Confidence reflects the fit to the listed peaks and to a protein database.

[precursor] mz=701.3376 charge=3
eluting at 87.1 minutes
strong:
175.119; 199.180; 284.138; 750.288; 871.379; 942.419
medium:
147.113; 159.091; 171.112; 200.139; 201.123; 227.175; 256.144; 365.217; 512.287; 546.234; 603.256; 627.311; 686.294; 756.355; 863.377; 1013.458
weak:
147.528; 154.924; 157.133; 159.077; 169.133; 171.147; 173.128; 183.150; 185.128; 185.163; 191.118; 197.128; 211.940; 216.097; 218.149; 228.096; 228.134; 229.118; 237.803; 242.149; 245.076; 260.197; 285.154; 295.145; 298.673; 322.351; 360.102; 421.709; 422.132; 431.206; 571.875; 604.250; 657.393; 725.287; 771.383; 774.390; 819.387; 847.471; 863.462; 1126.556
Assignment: LLPWFDGM[Oxidation]LAADEDFFAK
Match probability: 99%
Share of listed intensity explained: 70% | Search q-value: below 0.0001 | Stretches of unproven order: P3-M8
Annotation: 147.113: y1+; 218.149: y2+; 365.217: y3+; 512.287: y4+; 627.311: y5+; 756.355: y6+; 871.379: y7+; 942.419: y8+; 1013.458: y9+; 1126.556: y10+; 227.175: b2+; 200.139: y2-H2O+; 201.123: y2-NH3+; 199.180: a2+; 157.133: LA-CO internal; 185.128: LA internal; 245.076: DE internal; 256.144: PW-CO internal; 284.138: PW internal; 295.145: FF internal; 360.102: DED internal; 431.206: PWF internal; 546.234: PWFD internal; 603.256: PWFDG internal; 750.288: PWFDGM[Oxidation] internal; 159.091: W immonium

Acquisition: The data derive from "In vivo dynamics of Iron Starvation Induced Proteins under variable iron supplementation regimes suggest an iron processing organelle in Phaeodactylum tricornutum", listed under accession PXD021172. The origin of the sample is Phaeodactylum tricornutum. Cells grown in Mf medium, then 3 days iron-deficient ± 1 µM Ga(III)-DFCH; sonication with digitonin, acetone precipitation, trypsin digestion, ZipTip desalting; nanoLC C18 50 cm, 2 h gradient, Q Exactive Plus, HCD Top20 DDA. Sample conditions: material: cells. The proteins underwent trypsin digestion. Spectra were acquired on Q Exactive Plus.